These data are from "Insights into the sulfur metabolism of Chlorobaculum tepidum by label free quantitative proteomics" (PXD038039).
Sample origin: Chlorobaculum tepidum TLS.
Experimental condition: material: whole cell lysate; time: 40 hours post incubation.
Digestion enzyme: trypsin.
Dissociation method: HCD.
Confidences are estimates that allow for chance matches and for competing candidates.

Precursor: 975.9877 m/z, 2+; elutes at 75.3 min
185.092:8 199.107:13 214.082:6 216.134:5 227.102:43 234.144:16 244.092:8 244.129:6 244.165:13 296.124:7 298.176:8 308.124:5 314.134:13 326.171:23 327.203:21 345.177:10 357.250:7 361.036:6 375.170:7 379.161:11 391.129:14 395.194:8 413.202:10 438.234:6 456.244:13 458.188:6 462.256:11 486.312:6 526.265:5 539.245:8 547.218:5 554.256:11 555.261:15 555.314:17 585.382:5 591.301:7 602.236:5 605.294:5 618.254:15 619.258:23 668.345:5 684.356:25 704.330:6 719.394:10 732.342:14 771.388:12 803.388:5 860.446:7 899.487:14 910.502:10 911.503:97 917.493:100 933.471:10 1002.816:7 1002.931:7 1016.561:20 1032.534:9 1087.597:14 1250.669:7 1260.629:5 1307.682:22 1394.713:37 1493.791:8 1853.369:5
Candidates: {"GSSPEVSGYAVPTKEVESK": 0.99}
PTMs: none
Precursor mass error: +1.4 ppm
Matched intensity: 53%
Cleavages seen: 12 of 18
Observed mass: 1949.961 Da
Marked peaks: 234.144 is y2 +SK; 462.256 is y4 +VE; 591.301 is y5 +E; 719.394 is y6 +K; 917.493 is y8 +PT; 1016.561 is y9 +V; 1087.597 is y10 +A; 1250.669 is y11 +Y; 1307.682 is y12 +G; 1394.713 is y13 +S; 1493.791 is y14 +V; 860.446 is y16^2 +PE; 458.188 is b5; 216.134 is y2-H2O; 345.177 is y3-H2O; 899.487 is y8-H2O; 214.082 is b3-H2O; 539.245 is b6-H2O; 244.129 is internal-VSG; 296.124 is internal-SPE-H2O; 298.176 is internal-VPT; 308.124 is internal-SGY; 314.134 is internal-SPE; 326.171 is internal-PEV; 327.203 is internal-PTK; 379.161 is internal-SGYA; 413.202 is internal-SPEV; 456.244 is internal-PTKE; 555.314 is internal-PTKEV; 684.356 is internal-PTKEVE